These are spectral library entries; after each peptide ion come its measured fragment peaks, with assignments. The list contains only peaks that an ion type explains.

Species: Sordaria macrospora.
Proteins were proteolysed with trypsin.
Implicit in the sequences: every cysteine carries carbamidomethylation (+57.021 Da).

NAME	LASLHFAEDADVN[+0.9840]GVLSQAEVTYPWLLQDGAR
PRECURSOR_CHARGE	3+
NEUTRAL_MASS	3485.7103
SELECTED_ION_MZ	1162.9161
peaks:
{272.123, 4} internal-VN[+0.9840]G
{284.141, 2} internal-PW
{287.135, 2} internal-SQA
{303.177, 15} y3
{397.223, 2} internal-PWL
{418.203, 2} y4
{522.299, 2} b5
{546.266, 7} y5
{659.346, 10} y6
{669.375, 3} b6
{740.411, 3} b7
{772.426, 7} y7
{869.441, 6} b8
{958.510, 4} y8
{1055.559, 100} y9
{1170.542, 19} b11
{1218.621, 35} y10
{1269.600, 17} b12
{1319.671, 51} y11
{1384.616, 8} b13
{1418.743, 16} y12
{1441.654, 8} b14
{1540.715, 8} b15
{1547.785, 8} y13
{1618.795, 9} y14
{1653.783, 5} b16
{1833.889, 6} y16
Probability: 98%

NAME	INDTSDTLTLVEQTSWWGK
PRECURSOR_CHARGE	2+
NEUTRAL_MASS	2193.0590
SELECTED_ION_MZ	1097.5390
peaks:
{204.134, 39} y2
{217.081, 14} internal-DT
{228.134, 22} b2
{230.076, 10} internal-ND
{331.124, 11} internal-NDT
{343.161, 25} b3
{390.213, 63} y3
{427.180, 13} b4-NH3
{444.210, 17} b4
{576.293, 34} y4
{663.326, 43} y5
{729.301, 18} b7-H2O
{730.287, 13} b7-NH3
{747.313, 17} b7
{764.369, 37} y6
{842.390, 14} b8-H2O
{860.391, 13} b8
{875.393, 14} y7-NH3
{892.424, 28} y7
{943.440, 16} b9-H2O
{944.426, 10} b9-NH3
{1003.461, 18} y8-H2O
{1021.474, 99} y8
{1120.542, 94} y9
{1233.623, 55} y10
{1334.665, 100} y11
{1447.761, 31} y12
{1548.788, 19} y13
{1549.792, 27} y13 M+1
{1851.885, 13} y16
Probability: 99%

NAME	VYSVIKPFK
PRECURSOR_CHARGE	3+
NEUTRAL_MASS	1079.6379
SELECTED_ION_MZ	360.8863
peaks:
{84.081, 11} imm K-NH3
{86.097, 100} imm L/I
{120.081, 13} imm F
{129.102, 22} y1-H2O
{130.086, 8} y1-NH3
{136.076, 35} imm Y
{147.113, 21} y1
{159.112, 14} internal-SV-CO
{187.107, 5} internal-SV
{223.107, 7} internal-YS-CO
{242.187, 4} internal-IK
{245.128, 4} b2-H2O
{251.102, 5} internal-YS
{294.181, 2} y2
{332.158, 4} b3-H2O
{373.225, 3} y3-H2O
{391.233, 22} y3
{409.762, 3} y7^2
{491.294, 2} y8^2
{519.329, 6} y4
{632.410, 12} y5
{731.480, 5} y6
{818.513, 6} y7
Probability: 99%

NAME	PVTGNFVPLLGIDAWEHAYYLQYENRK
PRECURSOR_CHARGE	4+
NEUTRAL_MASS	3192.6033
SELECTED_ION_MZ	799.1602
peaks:
{273.119, 16} internal-TGN
{298.176, 11} b3
{324.228, 13} internal-PLL
{381.250, 12} internal-PLLG
{417.256, 14} y3
{420.185, 17} internal-TGNF
{452.212, 20} b5-NH3
{469.241, 35} b5
{588.314, 16} a6
{599.282, 44} b6-NH3
{609.360, 10} internal-PLLGID
{616.308, 100} b6
{697.370, 11} b7-H2O
{698.352, 17} b7-NH3
{709.360, 32} y5
{715.377, 93} b7
{837.419, 34} y6
{925.517, 28} b9
{950.496, 26} y7
{1078.521, 49} y17^2
{1113.558, 33} y8
{1276.633, 61} y9
{1347.669, 57} y10
{1484.735, 24} y11
{1613.768, 11} y12
{1870.884, 47} y14
{1985.917, 54} y15
{2269.098, 85} y18
{2382.184, 20} y19
Probability: 99%